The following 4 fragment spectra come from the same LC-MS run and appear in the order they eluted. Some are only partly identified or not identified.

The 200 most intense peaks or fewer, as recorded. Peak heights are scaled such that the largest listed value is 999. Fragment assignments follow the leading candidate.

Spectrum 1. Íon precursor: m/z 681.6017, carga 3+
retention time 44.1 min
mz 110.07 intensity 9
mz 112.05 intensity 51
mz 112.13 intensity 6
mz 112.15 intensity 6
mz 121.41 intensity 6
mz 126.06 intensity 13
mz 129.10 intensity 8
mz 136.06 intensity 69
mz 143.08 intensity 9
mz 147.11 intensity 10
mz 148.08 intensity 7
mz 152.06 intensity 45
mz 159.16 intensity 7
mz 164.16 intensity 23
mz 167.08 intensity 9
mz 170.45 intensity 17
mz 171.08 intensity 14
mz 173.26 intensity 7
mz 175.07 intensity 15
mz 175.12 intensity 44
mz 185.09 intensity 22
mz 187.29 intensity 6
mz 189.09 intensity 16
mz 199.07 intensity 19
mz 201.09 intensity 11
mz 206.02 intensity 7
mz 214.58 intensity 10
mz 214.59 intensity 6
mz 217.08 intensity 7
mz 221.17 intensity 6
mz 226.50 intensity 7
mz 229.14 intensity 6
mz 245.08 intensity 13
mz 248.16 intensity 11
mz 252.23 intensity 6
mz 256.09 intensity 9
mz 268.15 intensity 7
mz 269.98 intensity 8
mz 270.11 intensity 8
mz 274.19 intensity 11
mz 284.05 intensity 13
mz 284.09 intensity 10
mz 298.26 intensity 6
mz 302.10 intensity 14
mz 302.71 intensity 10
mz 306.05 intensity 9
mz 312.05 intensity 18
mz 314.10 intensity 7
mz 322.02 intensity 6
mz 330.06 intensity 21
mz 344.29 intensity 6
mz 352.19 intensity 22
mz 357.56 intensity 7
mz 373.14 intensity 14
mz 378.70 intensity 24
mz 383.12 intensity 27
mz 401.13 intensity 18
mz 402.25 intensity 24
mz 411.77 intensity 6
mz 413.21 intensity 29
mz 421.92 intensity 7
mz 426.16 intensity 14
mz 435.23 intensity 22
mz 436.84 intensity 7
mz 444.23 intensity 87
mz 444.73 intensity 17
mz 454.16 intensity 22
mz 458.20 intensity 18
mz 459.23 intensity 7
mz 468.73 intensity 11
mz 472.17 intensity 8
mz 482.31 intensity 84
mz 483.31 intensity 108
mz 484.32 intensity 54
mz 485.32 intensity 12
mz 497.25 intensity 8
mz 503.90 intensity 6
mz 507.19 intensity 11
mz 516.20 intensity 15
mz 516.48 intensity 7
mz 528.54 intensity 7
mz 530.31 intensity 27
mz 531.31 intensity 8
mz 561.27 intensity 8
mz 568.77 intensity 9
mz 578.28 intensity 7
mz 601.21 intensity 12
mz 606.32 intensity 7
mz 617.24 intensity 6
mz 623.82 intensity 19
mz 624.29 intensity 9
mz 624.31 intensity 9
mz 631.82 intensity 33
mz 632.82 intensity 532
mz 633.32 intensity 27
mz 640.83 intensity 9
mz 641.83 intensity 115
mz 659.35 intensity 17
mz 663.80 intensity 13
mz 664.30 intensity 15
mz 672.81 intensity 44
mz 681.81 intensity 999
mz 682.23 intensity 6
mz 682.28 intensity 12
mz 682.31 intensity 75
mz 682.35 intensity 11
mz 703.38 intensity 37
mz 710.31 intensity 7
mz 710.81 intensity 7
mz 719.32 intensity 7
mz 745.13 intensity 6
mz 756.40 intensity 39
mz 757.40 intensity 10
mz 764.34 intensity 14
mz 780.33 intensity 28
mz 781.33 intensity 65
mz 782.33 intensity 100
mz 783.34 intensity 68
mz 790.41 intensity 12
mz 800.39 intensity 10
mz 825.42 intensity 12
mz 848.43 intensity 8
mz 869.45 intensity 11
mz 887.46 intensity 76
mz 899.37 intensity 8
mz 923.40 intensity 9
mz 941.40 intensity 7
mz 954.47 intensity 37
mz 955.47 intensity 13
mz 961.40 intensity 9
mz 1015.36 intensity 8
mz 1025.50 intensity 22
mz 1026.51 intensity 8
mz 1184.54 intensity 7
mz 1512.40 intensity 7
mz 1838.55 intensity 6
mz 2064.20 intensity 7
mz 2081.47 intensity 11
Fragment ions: 175.12 y1; 274.19 y2; 402.25 y3; 530.31 y4; 659.35 y5; 756.40 y6; 378.70 y6++; 923.40 y7; 217.08 b2; 825.42 y7-H3PO4; 413.21 y7-H3PO4++; 954.47 y8-H3PO4; 1025.50 y9-H3PO4; 663.80 y12-H3PO4++; 199.07 b2-H2O; 314.10 b3-H2O; 401.13 b4-H2O; 472.17 b5-H2O; 601.21 b6-H2O; 189.09 a2; 531.31 y4 13C; 664.30 y12-H3PO4++ 13C; 757.40 y6 13C; 955.47 y8-H3PO4 13C; 1026.51 y9-H3PO4 13C
Candidate: ESDSAEGDEAES(+79.97)PEQQVR
Posterior probability: 90%
Monoisotopic mass: 2041.7750 Da; Backbone bonds with an ion: 8 of 17; Source protein: DENN domain-containing protein 1A (DENND1A, Q8TEH3); Order not shown by the fragments: E1-S2, D3-E11

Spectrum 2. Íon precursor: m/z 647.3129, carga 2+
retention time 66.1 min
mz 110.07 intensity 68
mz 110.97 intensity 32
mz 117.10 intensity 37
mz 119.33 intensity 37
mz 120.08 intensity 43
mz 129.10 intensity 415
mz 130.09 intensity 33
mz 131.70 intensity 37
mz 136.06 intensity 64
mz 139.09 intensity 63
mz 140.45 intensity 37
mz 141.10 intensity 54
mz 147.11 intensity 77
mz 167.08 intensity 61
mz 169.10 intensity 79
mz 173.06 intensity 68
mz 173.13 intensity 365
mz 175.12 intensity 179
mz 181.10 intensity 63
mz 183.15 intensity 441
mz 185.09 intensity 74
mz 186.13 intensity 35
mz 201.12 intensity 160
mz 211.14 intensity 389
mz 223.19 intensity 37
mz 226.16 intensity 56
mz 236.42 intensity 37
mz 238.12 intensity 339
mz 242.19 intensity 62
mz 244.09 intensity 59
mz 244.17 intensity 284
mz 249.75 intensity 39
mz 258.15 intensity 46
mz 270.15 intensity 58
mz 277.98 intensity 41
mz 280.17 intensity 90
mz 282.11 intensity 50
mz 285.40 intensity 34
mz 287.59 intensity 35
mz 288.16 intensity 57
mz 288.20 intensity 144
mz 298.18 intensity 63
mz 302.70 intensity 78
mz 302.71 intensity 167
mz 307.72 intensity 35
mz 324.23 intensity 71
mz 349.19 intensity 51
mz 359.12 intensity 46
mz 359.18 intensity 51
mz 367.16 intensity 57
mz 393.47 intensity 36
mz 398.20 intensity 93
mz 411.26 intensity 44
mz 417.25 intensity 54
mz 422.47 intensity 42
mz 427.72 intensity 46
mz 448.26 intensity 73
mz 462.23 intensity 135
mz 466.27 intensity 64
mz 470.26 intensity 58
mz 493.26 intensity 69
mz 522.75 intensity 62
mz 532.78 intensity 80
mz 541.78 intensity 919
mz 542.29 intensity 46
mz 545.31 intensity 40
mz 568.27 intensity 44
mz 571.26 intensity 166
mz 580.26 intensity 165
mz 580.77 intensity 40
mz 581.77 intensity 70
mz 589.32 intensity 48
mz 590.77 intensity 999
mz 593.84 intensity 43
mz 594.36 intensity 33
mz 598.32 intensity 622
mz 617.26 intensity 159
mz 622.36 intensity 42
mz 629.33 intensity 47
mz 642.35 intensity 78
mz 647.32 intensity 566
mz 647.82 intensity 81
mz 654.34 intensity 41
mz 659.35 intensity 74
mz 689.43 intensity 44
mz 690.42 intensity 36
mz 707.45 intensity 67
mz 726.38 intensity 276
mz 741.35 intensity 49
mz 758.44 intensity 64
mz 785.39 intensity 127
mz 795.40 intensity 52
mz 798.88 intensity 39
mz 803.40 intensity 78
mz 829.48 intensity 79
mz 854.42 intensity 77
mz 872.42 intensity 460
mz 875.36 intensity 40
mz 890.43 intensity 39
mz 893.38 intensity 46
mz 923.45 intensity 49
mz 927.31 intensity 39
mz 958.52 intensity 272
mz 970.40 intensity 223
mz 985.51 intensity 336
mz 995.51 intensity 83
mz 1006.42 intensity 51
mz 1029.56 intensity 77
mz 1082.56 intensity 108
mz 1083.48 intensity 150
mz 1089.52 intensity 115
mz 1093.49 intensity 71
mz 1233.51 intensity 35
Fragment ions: 175.12 y1; 288.20 y2; 417.25 y3; 545.31 y4; 659.35 y5; 970.40 y8; 1083.48 y9; 590.77 y10++; 211.14 b2; 324.23 b3; 411.26 b4; 1006.42 b9; 785.39 y7-H3PO4; 872.42 y8-H3PO4; 985.51 y9-H3PO4; 493.26 y9-H3PO4++; 1082.56 y10-H3PO4; 541.78 y10-H3PO4++; 581.77 y10-H2O++; 183.15 a2; 598.32 prec-H3PO4++; 647.32 prec++; 173.13 internal-LS-CO; 201.12 internal-LS; 258.15 internal-LSG; 280.17 internal-PLS-H2O; 298.18 internal-PLS; 542.29 y10-H3PO4++ 13C; 647.82 prec++ 13C
Candidate: IPLSGS(+79.97)NQEIR
Posterior probability: 75%
Not ruled out: IPLS(+79.97)GSNQEIR (20%)
Source protein: Ermin (ERMN, Q8TAM6)

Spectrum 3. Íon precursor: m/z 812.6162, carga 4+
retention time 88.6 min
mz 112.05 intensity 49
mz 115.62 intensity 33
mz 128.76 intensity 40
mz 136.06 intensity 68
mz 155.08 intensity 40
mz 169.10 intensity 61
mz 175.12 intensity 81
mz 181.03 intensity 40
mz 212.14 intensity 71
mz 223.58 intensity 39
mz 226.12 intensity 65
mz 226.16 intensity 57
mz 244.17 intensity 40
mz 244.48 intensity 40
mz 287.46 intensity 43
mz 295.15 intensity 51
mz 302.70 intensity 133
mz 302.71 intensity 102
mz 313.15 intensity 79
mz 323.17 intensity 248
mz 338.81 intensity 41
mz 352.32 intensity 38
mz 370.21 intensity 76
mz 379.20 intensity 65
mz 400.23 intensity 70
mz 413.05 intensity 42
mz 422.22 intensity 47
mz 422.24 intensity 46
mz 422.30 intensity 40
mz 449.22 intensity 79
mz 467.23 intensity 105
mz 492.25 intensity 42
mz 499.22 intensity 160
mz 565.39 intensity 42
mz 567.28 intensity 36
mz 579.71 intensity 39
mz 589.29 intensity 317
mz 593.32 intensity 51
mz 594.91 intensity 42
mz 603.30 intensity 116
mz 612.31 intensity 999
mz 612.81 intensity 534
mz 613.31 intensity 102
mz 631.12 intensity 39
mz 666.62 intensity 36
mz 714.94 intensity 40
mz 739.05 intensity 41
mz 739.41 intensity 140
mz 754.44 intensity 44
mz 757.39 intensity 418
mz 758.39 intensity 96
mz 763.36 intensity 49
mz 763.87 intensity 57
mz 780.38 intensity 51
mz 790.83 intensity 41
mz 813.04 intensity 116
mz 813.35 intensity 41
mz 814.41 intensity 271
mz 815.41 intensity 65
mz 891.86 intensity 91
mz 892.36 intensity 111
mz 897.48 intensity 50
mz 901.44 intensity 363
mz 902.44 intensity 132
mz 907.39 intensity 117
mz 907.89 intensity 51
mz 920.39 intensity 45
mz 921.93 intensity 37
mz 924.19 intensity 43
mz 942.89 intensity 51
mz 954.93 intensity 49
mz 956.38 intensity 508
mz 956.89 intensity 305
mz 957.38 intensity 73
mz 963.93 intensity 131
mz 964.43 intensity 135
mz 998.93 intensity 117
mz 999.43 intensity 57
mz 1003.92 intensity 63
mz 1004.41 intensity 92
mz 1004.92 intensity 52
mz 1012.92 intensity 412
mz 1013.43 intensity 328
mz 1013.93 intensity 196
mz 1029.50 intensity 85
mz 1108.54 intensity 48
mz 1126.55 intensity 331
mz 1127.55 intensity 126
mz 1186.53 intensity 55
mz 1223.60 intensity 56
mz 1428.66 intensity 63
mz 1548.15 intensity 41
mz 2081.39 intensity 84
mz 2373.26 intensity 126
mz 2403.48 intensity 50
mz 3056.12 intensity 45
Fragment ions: 175.12 y1; 492.25 y4; 589.29 y5; 295.15 y5++; 757.39 y7; 379.20 y7++; 814.41 y8; 901.44 y9; 1029.50 y10; 1126.55 y11; 1223.60 y12; 612.31 y12++; 790.83 b13++; 891.86 b15++; 594.91 b15+++; 956.38 b16++; 1012.92 b17++; 1108.54 y11-H2O; 603.30 y12-H2O++; 499.22 b5-H3PO4; 907.39 b16-H3PO4++; 963.93 b17-H3PO4++; 1003.92 b17-H2O++; 1004.41 b17-NH3++; 155.08 internal-GP; 169.10 internal-PA; 226.12 internal-PQ; 313.15 internal-PQS; 323.17 internal-PPQ; 467.23 internal-PPQSG; 612.81 y12++ 13C; 613.31 y12++ 13C2; 758.39 y7 13C; 815.41 y8 13C; 892.36 b15++ 13C; 902.44 y9 13C; 907.89 b16-H3PO4++ 13C; 956.89 b16++ 13C; 957.38 b16++ 13C2; 964.43 b17-H3PO4++ 13C; 1004.92 b17-NH3++ 13C; 1013.43 b17++ 13C; 1013.93 b17++ 13C2; 1127.55 y11 13C
Candidate: TGEQT(+79.97)PPHEHIC(+57.02)LSDELPPQSGPAPTTDR
Posterior probability: 75%
Not ruled out: T(+79.97)GEQTPPHEHIC(+57.02)LSDELPPQSGPAPTTDR (10%)
Source protein: C-Jun-amino-terminal kinase-interacting protein 1 (MAPK8IP1, Q9UQF2)

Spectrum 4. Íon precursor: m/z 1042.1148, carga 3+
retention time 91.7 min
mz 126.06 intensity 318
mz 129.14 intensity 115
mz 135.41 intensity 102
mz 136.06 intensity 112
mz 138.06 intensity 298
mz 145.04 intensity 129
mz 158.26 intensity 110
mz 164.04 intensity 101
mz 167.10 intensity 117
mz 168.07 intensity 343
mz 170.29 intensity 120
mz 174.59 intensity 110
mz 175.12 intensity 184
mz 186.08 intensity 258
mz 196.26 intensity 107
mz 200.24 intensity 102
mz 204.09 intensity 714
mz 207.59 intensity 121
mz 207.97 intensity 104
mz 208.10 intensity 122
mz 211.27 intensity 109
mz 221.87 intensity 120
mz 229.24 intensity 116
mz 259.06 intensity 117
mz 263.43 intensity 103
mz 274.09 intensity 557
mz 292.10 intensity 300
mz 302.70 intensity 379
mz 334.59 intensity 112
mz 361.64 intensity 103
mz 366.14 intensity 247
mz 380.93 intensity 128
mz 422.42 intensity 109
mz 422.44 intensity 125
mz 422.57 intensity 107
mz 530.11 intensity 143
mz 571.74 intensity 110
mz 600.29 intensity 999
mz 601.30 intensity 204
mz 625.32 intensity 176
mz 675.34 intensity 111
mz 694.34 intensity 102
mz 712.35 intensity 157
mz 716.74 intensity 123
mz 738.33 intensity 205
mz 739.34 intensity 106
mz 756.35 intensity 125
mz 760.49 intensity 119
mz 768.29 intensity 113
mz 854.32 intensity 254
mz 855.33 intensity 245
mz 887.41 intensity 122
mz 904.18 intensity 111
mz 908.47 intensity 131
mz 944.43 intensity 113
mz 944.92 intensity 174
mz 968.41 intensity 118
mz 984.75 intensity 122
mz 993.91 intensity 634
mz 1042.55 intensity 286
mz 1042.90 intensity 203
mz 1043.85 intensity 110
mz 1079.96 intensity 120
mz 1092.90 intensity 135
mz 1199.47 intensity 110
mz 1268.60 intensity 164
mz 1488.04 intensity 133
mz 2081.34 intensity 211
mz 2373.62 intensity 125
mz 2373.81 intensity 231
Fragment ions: 175.12 y1; 600.29 y5; 854.32 y7; 625.32 b5; 712.35 b6; 908.47 b8; 756.35 y7-H3PO4; 694.34 b6-H2O; 601.30 y5 13C; 855.33 y7 13C
Candidate: C(+57.02)HTLLSPVTEESGEEGTNSEISS(+79.97)PPAC(+57.02)R
Posterior probability: 40%
Not ruled out: C(+57.02)HTLLSPVTEESGEEGTNSEIS(+79.97)SPPAC(+57.02)R (20%)

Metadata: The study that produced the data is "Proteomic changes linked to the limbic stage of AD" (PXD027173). The biological source of the sample is Homo sapiens. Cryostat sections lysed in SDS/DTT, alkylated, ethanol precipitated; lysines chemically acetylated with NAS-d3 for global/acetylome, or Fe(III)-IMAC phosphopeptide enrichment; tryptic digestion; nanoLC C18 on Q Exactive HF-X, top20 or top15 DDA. Sample details: material: brain tissue, hippocampal formation; clinical group: Alzheimer's disease (Braak stage III-IV); extract: Fe(III)-IMAC phosphopeptide enrichment. Digestion was done with trypsin. The data were collected using HCD fragmentation.